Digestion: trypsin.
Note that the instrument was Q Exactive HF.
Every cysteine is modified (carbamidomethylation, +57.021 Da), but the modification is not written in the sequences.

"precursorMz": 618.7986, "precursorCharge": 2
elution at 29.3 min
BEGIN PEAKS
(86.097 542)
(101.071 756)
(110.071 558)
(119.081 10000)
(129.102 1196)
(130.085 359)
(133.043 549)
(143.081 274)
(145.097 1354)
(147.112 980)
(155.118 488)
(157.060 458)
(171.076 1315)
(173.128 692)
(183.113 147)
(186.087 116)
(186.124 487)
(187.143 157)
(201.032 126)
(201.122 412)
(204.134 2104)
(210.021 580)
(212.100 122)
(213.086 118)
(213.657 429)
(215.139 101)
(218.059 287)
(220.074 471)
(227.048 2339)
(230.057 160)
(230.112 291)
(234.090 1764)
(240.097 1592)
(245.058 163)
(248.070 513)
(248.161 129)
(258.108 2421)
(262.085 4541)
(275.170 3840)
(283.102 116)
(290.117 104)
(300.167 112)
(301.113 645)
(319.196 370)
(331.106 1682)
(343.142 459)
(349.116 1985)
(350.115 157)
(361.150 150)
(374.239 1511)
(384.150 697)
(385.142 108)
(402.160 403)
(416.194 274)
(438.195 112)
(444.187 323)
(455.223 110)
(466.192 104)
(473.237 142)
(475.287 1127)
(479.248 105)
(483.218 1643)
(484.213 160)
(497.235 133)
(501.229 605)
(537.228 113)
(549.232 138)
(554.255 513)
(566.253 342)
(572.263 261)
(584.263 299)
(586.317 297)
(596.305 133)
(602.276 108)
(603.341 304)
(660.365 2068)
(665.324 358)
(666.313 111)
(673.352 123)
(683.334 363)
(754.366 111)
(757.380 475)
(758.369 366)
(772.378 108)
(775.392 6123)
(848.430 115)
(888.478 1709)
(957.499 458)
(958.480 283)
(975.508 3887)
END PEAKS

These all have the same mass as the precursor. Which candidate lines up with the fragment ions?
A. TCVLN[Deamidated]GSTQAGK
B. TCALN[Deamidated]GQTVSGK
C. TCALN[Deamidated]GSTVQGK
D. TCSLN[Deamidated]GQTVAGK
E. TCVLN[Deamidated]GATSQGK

Chosen: D (TCSLN[Deamidated]GQTVAGK). Number of matched b and y ions: 6 for A, 4 for B, 4 for C, 12 for D and 5 for E.

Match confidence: firm
Fragment annotation: 775.39 (y(8)), 262.09 (b(2)), 975.51 (y(10)), 275.17 (y(3)), 204.13 (y(2)), 660.37 (y(7)), 349.12 (b(3)), 234.09 (a(2)), 888.48 (y(9)), 331.11 (b(3)-H2O), 374.24 (y(4)), 129.10 (y(1)-H2O), 475.29 (y(5)), 147.11 (y(1)), 101.07 (Imm-Q), 173.13 (SL-CO internal), 301.11 (N[Deamidated]GQ internal), 133.04 (Imm-C(cam)), 86.10 (Imm-L/I), 248.07 (CS internal), 186.12 (y(2)-H2O), 757.38 (y(8)-H2O), 220.07 (CS-CO internal), 343.14 (CSL-H2O internal), 957.50 (y(10)-H2O), 201.12 (SL internal), 402.16 (N[Deamidated]GQT internal), 758.37 (y(8)-NH3), 130.09 (y(1)-NH3), 444.19 (b(4)-H2O), 603.34 (y(6)), 586.32 (y(6)-NH3), 230.11 (QT internal), 958.48 (y(10)-NH3), 230.06 (CS-H2O internal), 361.15 (CSL internal), 183.11 (SL-H2O internal), 212.10 (QT-H2O internal), 186.09 (GQ internal), 479.25 (y(10)-H2O++)